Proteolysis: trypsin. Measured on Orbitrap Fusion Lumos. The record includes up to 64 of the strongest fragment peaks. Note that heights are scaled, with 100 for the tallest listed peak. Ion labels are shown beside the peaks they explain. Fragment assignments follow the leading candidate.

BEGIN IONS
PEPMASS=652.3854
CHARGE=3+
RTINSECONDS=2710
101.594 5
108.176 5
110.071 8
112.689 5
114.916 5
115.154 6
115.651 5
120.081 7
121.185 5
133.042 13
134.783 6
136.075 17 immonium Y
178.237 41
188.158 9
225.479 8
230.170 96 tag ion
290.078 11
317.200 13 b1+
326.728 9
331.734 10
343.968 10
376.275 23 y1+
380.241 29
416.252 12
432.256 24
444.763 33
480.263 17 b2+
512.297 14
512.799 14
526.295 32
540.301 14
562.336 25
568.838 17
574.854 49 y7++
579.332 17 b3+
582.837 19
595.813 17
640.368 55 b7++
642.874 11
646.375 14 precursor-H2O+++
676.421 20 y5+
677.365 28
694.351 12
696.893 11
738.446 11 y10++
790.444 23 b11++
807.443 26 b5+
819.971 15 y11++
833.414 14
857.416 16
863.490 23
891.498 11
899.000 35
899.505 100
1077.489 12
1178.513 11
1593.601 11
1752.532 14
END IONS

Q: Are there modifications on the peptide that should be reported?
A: Yes, modified as follows: a TMT 6/10/11-plex tag on the N-terminus, a TMT 6/10/11-plex tag on K6 and a TMT 6/10/11-plex tag on K12.

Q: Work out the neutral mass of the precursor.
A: With 1.00728 as the proton mass, (m/z − 1.00728) × 3 = 1954.134 Da.

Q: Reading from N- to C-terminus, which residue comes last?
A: Lysine, written K.

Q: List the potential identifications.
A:
* (+229.16)-SYVLDK(+229.16)DAASAK(+229.16) | 99%

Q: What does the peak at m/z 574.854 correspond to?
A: What appears at m/z 574.854 is y7++, namely the last 7 residues (KDAASAK), charge 2+.

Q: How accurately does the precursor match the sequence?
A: We calculate m/z 652.3854, so the error is 0.0 ppm.